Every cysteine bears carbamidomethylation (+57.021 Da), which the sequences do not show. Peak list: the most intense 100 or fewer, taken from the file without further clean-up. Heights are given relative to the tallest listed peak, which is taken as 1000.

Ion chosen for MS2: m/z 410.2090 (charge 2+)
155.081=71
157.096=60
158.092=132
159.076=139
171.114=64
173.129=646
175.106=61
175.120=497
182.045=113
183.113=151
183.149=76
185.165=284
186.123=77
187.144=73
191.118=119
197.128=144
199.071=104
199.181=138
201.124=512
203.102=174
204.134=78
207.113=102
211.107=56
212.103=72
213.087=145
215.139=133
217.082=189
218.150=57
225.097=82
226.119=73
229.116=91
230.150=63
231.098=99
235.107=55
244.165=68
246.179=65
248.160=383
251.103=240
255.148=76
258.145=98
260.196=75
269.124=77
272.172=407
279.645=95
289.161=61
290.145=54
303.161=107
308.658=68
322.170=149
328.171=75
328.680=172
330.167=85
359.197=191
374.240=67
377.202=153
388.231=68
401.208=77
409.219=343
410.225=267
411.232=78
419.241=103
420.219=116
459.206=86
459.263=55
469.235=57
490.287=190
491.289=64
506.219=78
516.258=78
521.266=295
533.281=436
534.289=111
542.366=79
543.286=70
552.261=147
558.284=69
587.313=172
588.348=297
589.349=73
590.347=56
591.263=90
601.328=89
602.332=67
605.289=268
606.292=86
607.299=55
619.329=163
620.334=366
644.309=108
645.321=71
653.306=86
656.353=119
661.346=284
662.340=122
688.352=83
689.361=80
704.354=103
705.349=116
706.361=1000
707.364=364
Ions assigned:
| m/z | ion |
|---|---|
| 175.120 | y(1) |
| 272.172 | y(2) |
| 419.241 | y(3) |
| 533.281 | y(4) |
| 661.346 | y(5) |
| 159.076 | b(2) |
| 158.092 | y(1)-NH3 |
| 255.148 | y(2)-NH3 |
| 516.258 | y(4)-NH3 |
| 644.309 | y(5)-NH3 |
| 269.124 | b(3)-H2O |
| 401.208 | precursor-H2O++ |
| 534.289 | y(4) isotope |
Peptide: GTQNFPR, probability 98%
Modified residues: none
Calculated mass: 818.4035 Da
Bonds covered: 5 of 6
From protein: Peptidyl-tRNA hydrolase (pth, O66677)
Protein's organism: Aquifex aeolicus
Measured neutral mass: 818.403 Da
Stretches of unproven order: G1-T2

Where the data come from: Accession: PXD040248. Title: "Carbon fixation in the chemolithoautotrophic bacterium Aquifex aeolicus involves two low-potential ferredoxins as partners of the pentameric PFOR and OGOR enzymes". The sample was obtained from Aquifex aeolicus. Cleaved with trypsin. Instrument: Q Exactive, HCD.